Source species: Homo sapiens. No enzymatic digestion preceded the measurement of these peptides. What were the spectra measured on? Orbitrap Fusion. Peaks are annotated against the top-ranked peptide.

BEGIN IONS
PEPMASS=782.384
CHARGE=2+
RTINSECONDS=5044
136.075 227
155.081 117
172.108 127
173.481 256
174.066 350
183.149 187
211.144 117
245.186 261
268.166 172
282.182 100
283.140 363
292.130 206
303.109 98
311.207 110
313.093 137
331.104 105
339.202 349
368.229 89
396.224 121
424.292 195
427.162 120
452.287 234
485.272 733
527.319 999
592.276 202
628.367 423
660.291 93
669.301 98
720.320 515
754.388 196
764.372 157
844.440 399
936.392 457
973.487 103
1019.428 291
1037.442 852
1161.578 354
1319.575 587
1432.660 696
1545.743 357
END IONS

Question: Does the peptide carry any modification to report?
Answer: No, there is none to report.

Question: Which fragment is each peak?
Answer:
y5	527.319
b9	1037.442
b13	1432.660
b12	1319.575
b6	720.320
b8	936.392
y6	628.367
y8	844.440
PGQ internal	283.140
b9-H2O	1019.428
y2	245.186
immonium Y	136.075
b2	292.130
PGQL internal	396.224
PG internal	155.081
y9	973.487

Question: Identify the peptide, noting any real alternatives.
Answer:
1. YQADLESETPGQLL (0.99)